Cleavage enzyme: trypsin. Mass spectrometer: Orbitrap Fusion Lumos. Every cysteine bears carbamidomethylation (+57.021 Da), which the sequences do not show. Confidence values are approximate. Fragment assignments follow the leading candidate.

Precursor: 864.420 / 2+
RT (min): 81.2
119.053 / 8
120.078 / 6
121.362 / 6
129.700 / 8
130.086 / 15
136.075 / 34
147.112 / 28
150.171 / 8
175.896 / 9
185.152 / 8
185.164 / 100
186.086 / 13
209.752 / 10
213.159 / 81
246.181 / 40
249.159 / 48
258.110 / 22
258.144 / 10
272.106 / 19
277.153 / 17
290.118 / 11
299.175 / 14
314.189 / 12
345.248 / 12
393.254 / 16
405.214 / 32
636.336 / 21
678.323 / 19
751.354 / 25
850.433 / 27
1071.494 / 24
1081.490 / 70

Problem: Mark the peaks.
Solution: 147.112 = y1, 246.181 = y2, 393.254 = y3, 636.336 = y5, 751.354 = y6, 850.433 = y7, 1081.490 = y9, 277.153 = b2, 405.214 = b3, 130.086 = y1-NH3, 249.159 = a2, 258.110 = int. QE, 120.078 = immonium F, 136.075 = immonium Y

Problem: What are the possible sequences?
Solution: YLQEICAVDQDFVK - very strong

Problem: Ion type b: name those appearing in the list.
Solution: b2 and b3.